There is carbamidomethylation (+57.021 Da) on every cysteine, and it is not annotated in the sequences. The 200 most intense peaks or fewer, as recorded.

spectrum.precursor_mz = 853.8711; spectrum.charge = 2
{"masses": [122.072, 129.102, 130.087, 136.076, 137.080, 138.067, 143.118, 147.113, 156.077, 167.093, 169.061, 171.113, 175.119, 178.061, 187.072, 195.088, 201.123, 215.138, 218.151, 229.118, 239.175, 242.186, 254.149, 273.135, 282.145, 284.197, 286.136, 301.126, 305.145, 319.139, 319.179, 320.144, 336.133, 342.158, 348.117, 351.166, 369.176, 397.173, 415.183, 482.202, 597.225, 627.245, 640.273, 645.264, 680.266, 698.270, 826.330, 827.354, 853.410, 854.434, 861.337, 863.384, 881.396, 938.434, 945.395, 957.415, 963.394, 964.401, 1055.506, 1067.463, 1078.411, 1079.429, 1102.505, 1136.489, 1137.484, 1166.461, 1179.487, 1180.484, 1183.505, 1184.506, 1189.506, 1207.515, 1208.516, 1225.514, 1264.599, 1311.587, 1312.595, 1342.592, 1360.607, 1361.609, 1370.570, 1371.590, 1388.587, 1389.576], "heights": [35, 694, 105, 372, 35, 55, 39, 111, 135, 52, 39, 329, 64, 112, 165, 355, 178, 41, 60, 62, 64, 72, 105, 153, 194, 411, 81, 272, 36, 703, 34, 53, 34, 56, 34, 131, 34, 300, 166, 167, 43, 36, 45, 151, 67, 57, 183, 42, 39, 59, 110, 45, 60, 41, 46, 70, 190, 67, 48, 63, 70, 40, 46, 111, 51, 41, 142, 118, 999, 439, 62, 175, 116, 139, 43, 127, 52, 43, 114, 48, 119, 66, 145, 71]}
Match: EGLDITDHGESAYHY
Confidence in the match: 99%
Modifications: none
Elemental formula: C74H103N19O28
Monoisotopic mass: 1705.7220 Da
Mass error: +3.3 ppm
Matched intensity: 41%
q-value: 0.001
Fragment assignments: 319.139 = y2, 482.202 = y3, 640.273 = y5, 826.330 = y7, 963.394 = y8, 1078.411 = y9, 1179.487 = y10, 187.072 = b2, 415.183 = b4, 881.396 = b8, 938.434 = b9, 1067.463 = b10, 1225.514 = b12, 1388.587 = b13, 301.126 = y2-H2O, 945.395 = y8-H2O, 169.061 = b2-H2O, 282.145 = b3-H2O, 397.173 = b4-H2O, 863.384 = b8-H2O, 1136.489 = b11-H2O, 1207.515 = b12-H2O, 1370.570 = b13-H2O, 1360.607 = a13, 136.076 = immonium Y, 137.080 = immonium Y iso1, 320.144 = y2 iso1, 964.401 = y8 iso1, 1137.484 = b11-H2O iso1, 1180.484 = y10 iso1, 1208.516 = b12-H2O iso1, 1361.609 = a13 iso1

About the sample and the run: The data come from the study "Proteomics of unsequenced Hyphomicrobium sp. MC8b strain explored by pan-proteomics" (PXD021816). The sample comes from Hyphomicrobium sp. MC8b. Recorded for this sample: strain: MC8b; material: cells; medium: mineral minimal medium; time: exponential phase; genome: PRJEB40967. Digestion enzyme: trypsin. Instrument | Q Exactive HF.